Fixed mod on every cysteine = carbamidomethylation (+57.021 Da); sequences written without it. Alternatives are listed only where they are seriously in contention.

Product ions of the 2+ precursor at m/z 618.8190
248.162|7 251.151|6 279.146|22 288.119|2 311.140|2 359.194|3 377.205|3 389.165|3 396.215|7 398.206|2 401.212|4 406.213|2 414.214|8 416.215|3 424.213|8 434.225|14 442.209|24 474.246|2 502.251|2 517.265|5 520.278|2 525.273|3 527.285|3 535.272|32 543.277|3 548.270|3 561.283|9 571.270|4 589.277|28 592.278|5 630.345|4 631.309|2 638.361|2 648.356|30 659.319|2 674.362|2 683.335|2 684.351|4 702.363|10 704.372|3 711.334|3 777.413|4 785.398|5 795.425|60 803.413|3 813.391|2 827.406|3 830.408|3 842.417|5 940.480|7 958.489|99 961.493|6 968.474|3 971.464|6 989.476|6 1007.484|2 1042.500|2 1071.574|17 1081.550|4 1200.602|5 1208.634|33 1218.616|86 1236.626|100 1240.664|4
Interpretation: [Formyl]-HIYFITGETK
ID confidence: 0.90
Competing matches: none
Chemical formula: C58H85N13O17
Monoisotopic mass: 1235.6186 Da
Matched intensity: 72%
Bond coverage: 8 of 9
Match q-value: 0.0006
From protein: Heat shock protein HSP 90-alpha (Hsp90aa1, P07901)
Location: 491-500
Measured neutral mass: 1235.623 Da
Labelled peaks: 248.162 (y2) | 251.151 (a2) | 279.146 (b2) | 288.119 (internal TGE) | 311.140 (internal YF) | 359.194 (y3-H2O) | 377.205 (y3) | 389.165 (internal TGET) | 414.214 (a3) | 416.215 (y4-H2O) | 434.225 (y4) | 442.209 (b3) | 517.265 (y5-H2O) | 525.273 (internal YFIT) | 527.285 (y9-H2O++) | 535.272 (y5) | 561.283 (a4) | 571.270 (b4-H2O) | 589.277 (b4) | 630.345 (y6-H2O) | 648.356 (y6) | 684.351 (b5-H2O) | 702.363 (b5) | 777.413 (y7-H2O) | 785.398 (b6-H2O) | 795.425 (y7) | 803.413 (b6) | 842.417 (b7-H2O) | 940.480 (y8-H2O) | 958.489 (y8) | 971.464 (b8-H2O) | 989.476 (b8) | 1071.574 (y9) | 1236.626 (p)

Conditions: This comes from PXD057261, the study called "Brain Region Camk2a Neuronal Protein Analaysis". Biological source: Mus musculus. Camk2a+ excitatory neurons in mice were labelled in vivo with a cell-type-specific BONCAT tool (mutant PheRS expressed under Camk2a-Cre), brain regions were dissected, and labelled nascent proteins were enriched and analysed by LC-MS. These runs compare cortex from a BONCAT transgenic mouse with a wild-type background control to identify labelled neuronal proteins. Experimental condition: extract: BONCAT-labelled protein enrichment (DBCO beads). The enzyme used for digestion was trypsin. Acquisition was done on timsTOF Pro.